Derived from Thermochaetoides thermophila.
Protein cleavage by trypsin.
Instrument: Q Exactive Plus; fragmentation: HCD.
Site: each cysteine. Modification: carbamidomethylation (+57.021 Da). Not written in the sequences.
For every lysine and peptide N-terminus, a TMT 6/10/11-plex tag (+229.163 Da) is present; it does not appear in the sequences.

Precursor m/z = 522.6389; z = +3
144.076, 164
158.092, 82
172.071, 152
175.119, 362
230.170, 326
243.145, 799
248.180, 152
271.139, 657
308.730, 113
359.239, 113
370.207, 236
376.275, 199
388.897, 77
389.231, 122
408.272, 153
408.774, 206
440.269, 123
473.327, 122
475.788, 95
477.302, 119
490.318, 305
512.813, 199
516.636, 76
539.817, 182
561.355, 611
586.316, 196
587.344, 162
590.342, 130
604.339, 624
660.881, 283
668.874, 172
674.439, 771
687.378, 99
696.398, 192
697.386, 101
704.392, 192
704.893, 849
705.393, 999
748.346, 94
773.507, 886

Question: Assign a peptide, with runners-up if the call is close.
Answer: YKEAQELAR
Confidence in the match: 0.99

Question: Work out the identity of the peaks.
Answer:
ion	m/z
y(1)-NH3	158.092
y(1)	175.119
intact tag	230.170
y(3)	359.239
b(3)++	440.269
b(4)++	475.788
parent-H2O+++	516.636
b(5)++	539.817
y(8)++	587.344
b(6)++	604.339
b(7)++	660.881
y(6)	687.378
b(8)++	696.398

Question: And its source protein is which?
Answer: Uncharacterized protein (CTHT_0003030, G0RZI0, Chaetomium thermophilum), residues 275 to 283.

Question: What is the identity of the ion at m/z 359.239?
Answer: What appears at m/z 359.239 is y(3), namely the last 3 residues (LAR), charge 1+.

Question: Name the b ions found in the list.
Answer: b3, b4, b5, b6, b7 and b8.